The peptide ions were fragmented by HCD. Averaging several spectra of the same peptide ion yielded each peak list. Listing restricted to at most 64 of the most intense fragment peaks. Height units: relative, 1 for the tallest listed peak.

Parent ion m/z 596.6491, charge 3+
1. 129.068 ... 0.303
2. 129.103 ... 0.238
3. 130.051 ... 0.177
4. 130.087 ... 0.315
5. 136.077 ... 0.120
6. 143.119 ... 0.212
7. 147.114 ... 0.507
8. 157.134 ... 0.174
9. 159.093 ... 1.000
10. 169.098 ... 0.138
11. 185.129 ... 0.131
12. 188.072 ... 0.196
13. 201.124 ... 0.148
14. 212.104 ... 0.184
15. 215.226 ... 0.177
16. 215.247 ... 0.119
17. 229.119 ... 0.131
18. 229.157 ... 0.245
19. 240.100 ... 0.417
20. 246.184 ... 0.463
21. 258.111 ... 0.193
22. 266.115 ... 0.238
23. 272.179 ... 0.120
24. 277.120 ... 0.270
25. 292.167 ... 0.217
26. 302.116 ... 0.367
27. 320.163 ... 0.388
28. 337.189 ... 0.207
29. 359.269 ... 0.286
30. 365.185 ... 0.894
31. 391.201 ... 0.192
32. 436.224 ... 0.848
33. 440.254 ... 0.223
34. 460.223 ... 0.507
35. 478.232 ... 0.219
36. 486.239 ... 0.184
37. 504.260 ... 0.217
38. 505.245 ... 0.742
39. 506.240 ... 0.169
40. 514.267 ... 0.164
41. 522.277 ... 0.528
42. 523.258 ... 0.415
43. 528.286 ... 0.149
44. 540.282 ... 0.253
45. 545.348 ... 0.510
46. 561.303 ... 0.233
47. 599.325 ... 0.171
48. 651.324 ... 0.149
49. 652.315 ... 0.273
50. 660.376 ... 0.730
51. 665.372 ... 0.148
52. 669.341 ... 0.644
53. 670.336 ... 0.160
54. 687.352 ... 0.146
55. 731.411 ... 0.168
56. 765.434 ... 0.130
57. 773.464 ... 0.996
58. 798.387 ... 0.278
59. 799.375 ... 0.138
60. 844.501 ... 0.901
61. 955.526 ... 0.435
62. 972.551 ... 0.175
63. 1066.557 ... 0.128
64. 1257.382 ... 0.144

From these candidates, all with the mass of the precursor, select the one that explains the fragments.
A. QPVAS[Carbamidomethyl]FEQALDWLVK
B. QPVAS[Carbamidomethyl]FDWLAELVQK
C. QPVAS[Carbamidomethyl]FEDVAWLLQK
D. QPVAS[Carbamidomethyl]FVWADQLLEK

Choose A, QPVAS[Carbamidomethyl]FEQALDWLVK. b and y ions with a match: 10 for A, 3 for B, 4 for C and 3 for D.

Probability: 0.99
Annotation: {"129.103": "y1-H2O", "130.087": "y1-NH3", "147.114": "y1", "157.134": "int(AL-CO)", "159.093": "imm. W", "185.129": "int(AL)", "201.124": "int(LD-CO)", "229.119": "int(LD)", "229.157": "y2-NH3", "240.100": "int(EQ-H2O)", "246.184": "y2", "258.111": "int(EQ)", "277.120": "int(FE)", "302.116": "int(DW)", "359.269": "y3", "486.239": "int(ALDW)", "514.267": "int(DWLV)", "522.277": "b5-H2O", "523.258": "b5-NH3", "528.286": "int(LDWL)", "540.282": "b5", "545.348": "y4", "660.376": "y5", "669.341": "b6-H2O", "670.336": "b6-H2O M+1", "687.352": "b6", "773.464": "y6", "798.387": "b7-H2O", "799.375": "b7-NH3", "844.501": "y7", "955.526": "y8-NH3", "972.551": "y8"}